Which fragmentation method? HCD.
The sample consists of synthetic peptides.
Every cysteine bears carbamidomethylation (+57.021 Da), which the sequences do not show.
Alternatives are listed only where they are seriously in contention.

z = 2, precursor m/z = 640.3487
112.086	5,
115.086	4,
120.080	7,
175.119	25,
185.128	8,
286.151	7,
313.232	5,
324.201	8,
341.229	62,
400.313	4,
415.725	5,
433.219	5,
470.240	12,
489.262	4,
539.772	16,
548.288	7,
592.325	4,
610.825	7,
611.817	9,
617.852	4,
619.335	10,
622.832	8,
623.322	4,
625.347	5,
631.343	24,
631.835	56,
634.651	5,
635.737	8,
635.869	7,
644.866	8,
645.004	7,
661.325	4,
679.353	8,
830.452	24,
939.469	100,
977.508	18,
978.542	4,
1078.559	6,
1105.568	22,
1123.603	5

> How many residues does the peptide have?
The peptide has 11 residues.

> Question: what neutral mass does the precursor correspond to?
1278.683 Da, i.e. (m/z − 1.00728) × 2.

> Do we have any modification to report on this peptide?
The answer is no.

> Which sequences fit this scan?
LARPYSAAFQR 0.99

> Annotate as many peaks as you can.
112.09 → imm(R-17)
120.08 → imm(F)
175.12 → y1
185.13 → b2
286.15 → y2-17
313.23 → a3
324.20 → b3-17
341.23 → b3
415.73 → b8^2+
433.22 → y3-17
470.24 → y8^2+
489.26 → b9^2+
539.77 → y9-17^2+
548.29 → y9^2+
592.33 → y5
631.34 → p-18^2+
631.84 → p-17^2+
679.35 → y6
830.45 → b8
939.47 → y8
977.51 → b9
1078.56 → y9-17
1105.57 → b10

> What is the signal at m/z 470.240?
Ion y8^2+ is the peak at m/z 470.240: the last 8 residues (PYSAAFQR), charge 2+.

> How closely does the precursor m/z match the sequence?
theoretical_mz=640.3489; error=-0.4 ppm.

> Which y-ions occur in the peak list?
y1, y5, y6, y8 and y9.